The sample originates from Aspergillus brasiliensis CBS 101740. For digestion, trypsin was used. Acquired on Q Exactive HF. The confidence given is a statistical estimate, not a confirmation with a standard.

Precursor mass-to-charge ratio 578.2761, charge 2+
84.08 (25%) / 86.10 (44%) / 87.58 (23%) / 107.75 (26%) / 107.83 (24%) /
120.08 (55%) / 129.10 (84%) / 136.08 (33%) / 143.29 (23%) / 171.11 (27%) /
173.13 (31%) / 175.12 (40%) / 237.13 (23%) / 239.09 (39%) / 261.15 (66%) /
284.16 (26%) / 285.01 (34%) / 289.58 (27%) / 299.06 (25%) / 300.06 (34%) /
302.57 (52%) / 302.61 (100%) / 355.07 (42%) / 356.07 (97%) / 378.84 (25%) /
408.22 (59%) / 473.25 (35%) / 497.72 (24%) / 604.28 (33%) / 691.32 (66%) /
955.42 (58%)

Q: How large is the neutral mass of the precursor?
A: (m/z − 1.00728) × 2 = 1154.538 Da.

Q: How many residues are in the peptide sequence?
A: A total of 10 residues.

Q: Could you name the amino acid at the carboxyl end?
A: The residue is arginine (R).

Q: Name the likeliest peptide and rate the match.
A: VTTYSMSPNR (prob. 99%)

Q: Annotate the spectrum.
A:
mz,ion
136.08,imm. Y
173.13,a2
175.12,y1
284.16,b3-H2O
473.25,y4
604.28,y5
691.32,y6
955.42,y8

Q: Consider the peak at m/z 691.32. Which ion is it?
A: At m/z 691.32 the ion is y6, which denotes the last 6 residues (SMSPNR), charge 1+.

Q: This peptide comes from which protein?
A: Cytochrome b-c1 complex subunit 8 (ASPBRDRAFT_41253, A0A1L9UPB2), residues 14 to 23.

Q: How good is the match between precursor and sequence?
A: The m/z should be 578.2768 in theory, so the error is -1.2 ppm.

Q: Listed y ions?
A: y1, y4, y5, y6 and y8.